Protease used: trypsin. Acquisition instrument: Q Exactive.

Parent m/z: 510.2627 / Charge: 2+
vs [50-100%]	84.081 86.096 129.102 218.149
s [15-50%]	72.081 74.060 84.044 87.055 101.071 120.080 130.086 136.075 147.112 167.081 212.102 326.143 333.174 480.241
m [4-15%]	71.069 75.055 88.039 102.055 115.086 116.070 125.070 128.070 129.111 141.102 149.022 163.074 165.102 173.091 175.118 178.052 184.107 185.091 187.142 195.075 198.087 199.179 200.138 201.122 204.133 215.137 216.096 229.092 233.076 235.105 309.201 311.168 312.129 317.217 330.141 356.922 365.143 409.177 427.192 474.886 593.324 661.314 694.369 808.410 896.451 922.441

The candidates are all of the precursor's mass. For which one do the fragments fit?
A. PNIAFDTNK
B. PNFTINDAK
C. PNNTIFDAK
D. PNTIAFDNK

C fits best. Series b and y, matched ions: 3 for A, 5 for B, 10 for C and 3 for D.

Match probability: 0.99
Fragment ions: y1 +K 147.112 | y2 +A 218.149 | y3 +D 333.174 | y4 +F 480.241 | y5 +I 593.324 | y6 +T 694.369 | y7 +N 808.410 | y8 +N 922.441 | b2 +PN 212.102 | b3 +N 326.143 | b4 +T 427.192 | y1-H2O 129.102 | y1-NH3 130.086 | y2-H2O 200.138 | y2-NH3 201.122 | b2-NH3 195.075 | b4-H2O 409.177 | a2 184.107 | internal TI-CO 187.142 | internal NT-H2O 198.087 | internal TI 215.137 | internal NT 216.096 | internal NN 229.092 | T immonium 74.060 | K-NH3 immonium 84.081 | L/I immonium 86.096 | N immonium 87.055 | D immonium 88.039 | F immonium 120.080